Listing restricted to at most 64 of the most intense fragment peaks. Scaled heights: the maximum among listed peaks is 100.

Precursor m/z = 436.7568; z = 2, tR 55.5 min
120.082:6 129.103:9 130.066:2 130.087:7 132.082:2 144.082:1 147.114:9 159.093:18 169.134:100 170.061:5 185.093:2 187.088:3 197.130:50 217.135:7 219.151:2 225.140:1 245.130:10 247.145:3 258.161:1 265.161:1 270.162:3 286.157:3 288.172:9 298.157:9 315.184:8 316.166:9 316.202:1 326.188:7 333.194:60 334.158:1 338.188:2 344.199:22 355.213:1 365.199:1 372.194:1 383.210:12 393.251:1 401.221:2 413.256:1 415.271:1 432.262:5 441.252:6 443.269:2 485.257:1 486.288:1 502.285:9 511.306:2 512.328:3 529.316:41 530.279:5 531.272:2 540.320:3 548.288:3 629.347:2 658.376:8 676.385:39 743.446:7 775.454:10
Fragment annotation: 147.114 = y1+ +K, 333.194 = y2+ +W, 432.262 = y3+ +V, 529.316 = y4+ +P, 265.161 = y4++, 676.385 = y5+ +F, 775.454 = y6+ +V, 197.130 = b2+ +PV, 344.199 = b3+ +F, 441.252 = b4+ +P, 540.320 = b5+ +V, 129.103 = y1-H2O+, 130.087 = y1-NH3+, 315.184 = y2-H2O+, 316.166 = y2-NH3+, 511.306 = y4-H2O+, 326.188 = b3-H2O+, 169.134 = a2+, 316.202 = a3+, 413.256 = a4+, 512.328 = a5+, 217.135 = int(FP-CO), 219.151 = int(VF-CO), 245.130 = int(FP), 247.145 = int(VF), 258.161 = int(VW-CO), 286.157 = int(VW), 383.210 = int(PVW), 443.269 = int(VFPV), 530.279 = int(FPVW), 120.082 = immonium F, 159.093 = immonium W
Ranked matches: {"PVFPVWK": "99%"}
Formula: C46H65N9O8
Error: +3.9 ppm
Matched intensity: 85%
Bond coverage: 6 of 6
Protein match: Zinc finger protein 843 (ZNF843, Q8N446)
Protein positions: 331-337
Organism: Homo sapiens
Residues whose order the peaks leave open: none

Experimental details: Source species: Homo sapiens. Fragmentation mode: HCD.